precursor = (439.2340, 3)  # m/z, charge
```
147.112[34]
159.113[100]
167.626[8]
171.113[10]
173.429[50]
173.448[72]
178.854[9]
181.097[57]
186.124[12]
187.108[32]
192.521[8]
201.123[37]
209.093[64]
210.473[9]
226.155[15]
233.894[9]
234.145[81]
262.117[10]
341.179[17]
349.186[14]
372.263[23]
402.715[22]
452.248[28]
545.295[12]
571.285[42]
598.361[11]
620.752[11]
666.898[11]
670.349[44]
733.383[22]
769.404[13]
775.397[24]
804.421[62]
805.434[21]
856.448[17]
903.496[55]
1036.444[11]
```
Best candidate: EPSVVAIRDDSK
Reliability: 0.99
Also possible: none
Formula: C55H94N16O21 | Error: +1.7 ppm | Bond coverage: 6 of 11 | Taxon: Clostridioides difficile | Residues whose order the peaks leave open: E1-P2, S3-V4, I7-D10
Peak assignments: 147.112 y1 | 234.145 y2 | 733.383 y6 | 804.421 y7 | 402.715 y7 2+ | 903.496 y8 | 452.248 y8 2+ | 545.295 y10 2+ | 209.093 b2-H2O

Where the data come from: The analysed material came from Clostridioides difficile 630. The protease here was trypsin. Tandem mass spectra were obtained on Orbitrap Fusion by means of HCD fragmentation.